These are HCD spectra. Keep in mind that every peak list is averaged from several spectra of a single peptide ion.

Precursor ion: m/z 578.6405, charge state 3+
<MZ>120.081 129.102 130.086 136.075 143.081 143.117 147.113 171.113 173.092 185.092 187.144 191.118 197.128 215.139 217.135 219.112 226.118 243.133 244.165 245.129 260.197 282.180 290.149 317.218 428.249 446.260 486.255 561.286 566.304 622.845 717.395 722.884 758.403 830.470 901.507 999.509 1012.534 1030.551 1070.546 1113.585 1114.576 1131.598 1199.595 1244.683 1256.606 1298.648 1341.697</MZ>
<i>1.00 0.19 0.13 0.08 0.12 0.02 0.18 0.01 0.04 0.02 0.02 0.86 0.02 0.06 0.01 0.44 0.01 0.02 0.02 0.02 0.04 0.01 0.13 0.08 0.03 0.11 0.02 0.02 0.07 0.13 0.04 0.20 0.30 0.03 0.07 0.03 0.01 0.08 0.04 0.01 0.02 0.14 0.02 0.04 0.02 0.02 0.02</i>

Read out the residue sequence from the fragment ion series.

The precursor sits at m/z 578.6405 with charge 3+, so the neutral mass is 1732.900 Da.

The y series is read from the C-terminus and starts from water plus a proton (19.018):
y1 147.113: +128.095 = K
y2 260.197: +113.084 = L/I
y3 317.218: +57.021 = G
y4 446.260: +129.042 = E
y5 561.286: +115.026 = D
y6 717.395: +156.109 = R
y7 830.470: +113.075 = L/I
y8 901.507: +71.037 = A
y9 1030.551: +129.044 = E
y10 1131.598: +101.047 = T
y11 1244.683: +113.085 = L/I
Last y -> MH+ (whole peptide): 489.22 = a gap, left open

The b-ion series, read from the N-terminus, with a start of 1.007 (one proton):
b2 219.112: +218.105 = tentatively A + F, order unknown
b3 290.149: +71.037 = A

Joining the ladders at b 290.149 and y 1244.683: 200.08 = tentatively A + E, order unknown

That gives (218.105 Da)A(200.08 Da)LTEALRDEGLK; these steps do not settle the rest. L stands for leucine or isoleucine, which have the same mass.

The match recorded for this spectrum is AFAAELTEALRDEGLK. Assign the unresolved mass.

The gap of 218.105 is AF, calculated 218.106.
The gap of 200.08 is AE, calculated 200.080.
Whole peptide: calculated 1732.900 Da, measured 1732.900.

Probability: 0.99
Assignments: 120.081 [imm F]; 191.118 [a2]; 219.112 [b2]; 758.403 [y14++]; 722.884 [y13++]; 129.102 [y1-H2O]; 147.113 [y1]; 1131.598 [y10]; 290.149 [b3]; 130.086 [y1-NH3]; 622.845 [y11++]; 143.081 [internal-AA]; 446.260 [y4]; 1030.551 [y9]; 317.218 [y3]; 901.507 [y8]; 566.304 [y10++]; 215.139 [internal-LT]; 260.197 [y2]; 1244.683 [y11]; 717.395 [y6]; 830.470 [y7]; 428.249 [y4-H2O]; 999.509 [b10-H2O]; 197.128 [internal-LT-H2O]; 1114.576 [y10-NH3]; 243.133 [internal-EL]; 561.286 [y5]; 143.117 [internal-GL-CO]; 187.144 [internal-LT-CO]; 1113.585 [y10-H2O]; 1012.534 [y9-H2O]; 171.113 [internal-GL]